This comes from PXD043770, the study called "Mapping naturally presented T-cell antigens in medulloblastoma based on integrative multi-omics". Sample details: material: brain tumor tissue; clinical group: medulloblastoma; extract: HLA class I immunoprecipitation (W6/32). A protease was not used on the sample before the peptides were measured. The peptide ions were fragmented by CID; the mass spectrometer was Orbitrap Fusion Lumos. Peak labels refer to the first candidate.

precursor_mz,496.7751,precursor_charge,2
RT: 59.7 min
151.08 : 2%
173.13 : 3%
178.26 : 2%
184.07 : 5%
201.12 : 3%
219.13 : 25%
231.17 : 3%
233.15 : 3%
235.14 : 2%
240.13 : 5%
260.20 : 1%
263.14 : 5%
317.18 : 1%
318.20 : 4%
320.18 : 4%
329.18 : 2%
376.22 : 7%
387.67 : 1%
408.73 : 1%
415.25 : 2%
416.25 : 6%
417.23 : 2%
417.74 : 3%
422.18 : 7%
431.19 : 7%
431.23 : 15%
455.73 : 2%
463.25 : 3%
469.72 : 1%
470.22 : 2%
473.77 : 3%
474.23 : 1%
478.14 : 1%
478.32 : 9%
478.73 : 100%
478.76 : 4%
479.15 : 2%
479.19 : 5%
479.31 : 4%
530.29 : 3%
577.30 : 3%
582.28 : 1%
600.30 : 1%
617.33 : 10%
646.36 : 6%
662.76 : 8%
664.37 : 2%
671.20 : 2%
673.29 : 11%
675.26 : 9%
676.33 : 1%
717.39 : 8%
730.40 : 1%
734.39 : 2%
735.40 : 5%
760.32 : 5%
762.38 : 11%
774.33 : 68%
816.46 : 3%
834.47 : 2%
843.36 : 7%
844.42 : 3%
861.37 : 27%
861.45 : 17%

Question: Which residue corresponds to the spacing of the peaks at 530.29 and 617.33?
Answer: Taking the difference yields 87.04, in agreement with serine (S), residue mass 87.03.

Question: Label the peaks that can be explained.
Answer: y(2) (231.17), a(2) (235.14), b(2) (263.14), b(3) (376.22), y(4) (416.25), b(4) (463.25), y(5) (530.29), b(5) (577.30), y(6)-NH3 (600.30), y(6) (617.33), b(7) (762.38), b(8)-NH3 (844.42), b(8) (861.45)

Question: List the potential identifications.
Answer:
- VYISNGQVL: 99%

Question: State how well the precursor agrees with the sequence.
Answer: Error +1.8 ppm vs. calculated m/z 496.7742.

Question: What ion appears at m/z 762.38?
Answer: m/z 762.38 is labelled b(7), which refers to the first 7 residues (VYISNGQ), charge 1+.

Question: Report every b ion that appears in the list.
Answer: b2, b3, b4, b5, b7 and b8.